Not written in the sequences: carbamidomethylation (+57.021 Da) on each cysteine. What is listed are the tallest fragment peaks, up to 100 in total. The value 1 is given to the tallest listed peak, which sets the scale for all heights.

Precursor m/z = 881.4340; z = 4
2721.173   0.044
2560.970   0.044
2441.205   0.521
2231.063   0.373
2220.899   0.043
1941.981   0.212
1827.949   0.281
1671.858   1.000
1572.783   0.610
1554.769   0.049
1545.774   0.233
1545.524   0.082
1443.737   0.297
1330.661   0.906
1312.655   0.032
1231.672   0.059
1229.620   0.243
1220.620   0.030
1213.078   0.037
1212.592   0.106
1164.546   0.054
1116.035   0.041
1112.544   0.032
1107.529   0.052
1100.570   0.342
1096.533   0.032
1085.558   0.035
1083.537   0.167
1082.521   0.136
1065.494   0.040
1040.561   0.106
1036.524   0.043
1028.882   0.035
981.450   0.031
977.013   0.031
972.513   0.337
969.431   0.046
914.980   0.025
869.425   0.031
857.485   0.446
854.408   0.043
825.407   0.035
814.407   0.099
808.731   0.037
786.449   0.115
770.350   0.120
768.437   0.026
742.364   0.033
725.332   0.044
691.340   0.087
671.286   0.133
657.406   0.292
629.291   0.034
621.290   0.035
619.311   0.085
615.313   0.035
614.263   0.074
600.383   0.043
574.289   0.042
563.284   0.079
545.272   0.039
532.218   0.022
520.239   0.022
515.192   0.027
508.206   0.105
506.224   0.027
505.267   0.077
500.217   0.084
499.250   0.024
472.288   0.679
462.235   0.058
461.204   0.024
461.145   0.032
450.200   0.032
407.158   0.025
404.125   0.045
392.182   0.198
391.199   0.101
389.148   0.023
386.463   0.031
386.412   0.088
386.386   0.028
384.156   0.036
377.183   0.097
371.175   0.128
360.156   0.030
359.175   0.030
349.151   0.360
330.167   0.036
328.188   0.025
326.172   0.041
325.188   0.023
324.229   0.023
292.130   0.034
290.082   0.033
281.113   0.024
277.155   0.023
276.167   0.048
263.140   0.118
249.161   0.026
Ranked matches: {"GYQITQYDIPLCENGVVEITEQDAEGKPVTR": "99%"}
Mods: only the fixed ones | Chemical formula: C152H240N40O54S | Explained intensity: 79% | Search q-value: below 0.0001 | Protein: Aspartyl/glutamyl-tRNA(Asn/Gln) amidotransferase subunit B (gatB, A0A0B7GYJ2) | Neutral mass: 3521.707 Da | Residues whose order the peaks leave open: G1-Q3, P10-L11, C12-E13, G15-V16, P28-V29, T30-R31
Peaks accounted for:
276.167 → y2
290.082 → int. CE
292.130 → int. YQ
324.229 → int. IPL
326.172 → int. DIP
328.188 → int. VVE
349.151 → b3
371.175 → int. PLC
392.182 → int. YDI
404.125 → int. CEN
407.158 → int. QYD
461.145 → int. CENG
462.235 → b4
472.288 → y4
500.217 → int. PLCE
508.206 → int. TQYD
520.239 → int. QYDI
545.272 → b5-H2O
563.284 → b5
600.383 → y5
614.263 → int. PLCEN
615.313 → y11++
657.406 → y6
671.286 → int. PLCENG
691.340 → b6
768.437 → y7-H2O
786.449 → y7
814.407 → y22+++
854.408 → b7
857.485 → y8
969.431 → b8
972.513 → y9
1065.494 → b9-NH3
1082.521 → b9
1083.537 → y10-NH3
1100.570 → y10
1107.529 → y20-NH3++
1116.035 → y20++
1212.592 → y11-NH3
1229.620 → y11
1312.655 → y12-H2O
1330.661 → y12
1443.737 → y13
1554.769 → y14-H2O
1572.783 → y14
1671.858 → y15
1827.949 → y17
1941.981 → y18
2231.063 → y20
2441.205 → y22

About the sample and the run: Recorded for this sample: organism: Treponema phagedenis; material: cell pellet. Cleavage enzyme: trypsin. Note that the instrument was Q Exactive.